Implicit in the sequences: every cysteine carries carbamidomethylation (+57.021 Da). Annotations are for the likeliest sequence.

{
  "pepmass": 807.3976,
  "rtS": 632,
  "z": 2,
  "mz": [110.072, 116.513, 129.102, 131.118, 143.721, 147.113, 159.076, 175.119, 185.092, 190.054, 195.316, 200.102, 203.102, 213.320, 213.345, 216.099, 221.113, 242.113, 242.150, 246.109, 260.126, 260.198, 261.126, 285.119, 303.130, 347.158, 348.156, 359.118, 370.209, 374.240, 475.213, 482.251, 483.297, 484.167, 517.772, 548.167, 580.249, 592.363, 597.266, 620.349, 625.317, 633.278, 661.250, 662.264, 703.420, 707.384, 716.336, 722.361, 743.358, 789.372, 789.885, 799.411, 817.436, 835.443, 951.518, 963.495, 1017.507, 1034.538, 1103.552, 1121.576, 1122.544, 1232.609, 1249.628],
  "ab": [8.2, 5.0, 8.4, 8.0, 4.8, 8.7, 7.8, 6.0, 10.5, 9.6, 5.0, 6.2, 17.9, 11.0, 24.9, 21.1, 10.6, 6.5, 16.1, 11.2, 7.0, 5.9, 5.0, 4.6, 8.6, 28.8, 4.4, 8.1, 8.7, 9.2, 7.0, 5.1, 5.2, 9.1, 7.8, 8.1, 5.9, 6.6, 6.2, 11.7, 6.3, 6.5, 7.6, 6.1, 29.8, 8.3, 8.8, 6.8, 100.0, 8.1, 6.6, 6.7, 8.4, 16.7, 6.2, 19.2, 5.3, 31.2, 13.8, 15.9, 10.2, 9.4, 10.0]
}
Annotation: 221.113: y2, 242.150: b2, 370.209: b3, 483.297: b4, 620.349: b5, 707.384: b6, 835.443: b7, 963.495: b8, 482.251: b8^2+, 1034.538: b9, 517.772: b9^2+, 1121.576: b10, 1249.628: b11, 625.317: b11^2+, 203.102: y2-H2O, 260.126: y3-H2O, 347.158: y4-H2O, 475.213: y5-H2O, 633.278: y7-H2O, 817.436: b7-H2O, 1017.507: b9-NH3, 1103.552: b10-H2O, 1232.609: b11-NH3, 159.076: int. AS, 200.102: int. QA, 216.099: int. SQ, 246.109: int. SGT, 285.119: int. SQS-H2O, 303.130: int. SQS, 110.072: immonium H
Plausible peptides:
1) LQQLHSQQASQSGTT	99%
Molecular formula: C65H108N22O26 | Calculated monoisotopic mass: 1612.7805 Da | Precursor error: +0.1 ppm | Share of listed intensity explained: 48% | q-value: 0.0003 | Peptide ends: one end was not made by the enzyme

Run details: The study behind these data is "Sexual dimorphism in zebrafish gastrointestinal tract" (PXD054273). Taxon: Danio rerio. The peptides result from digestion with trypsin. Mass spectrometer Q Exactive HF, fragmentation HCD.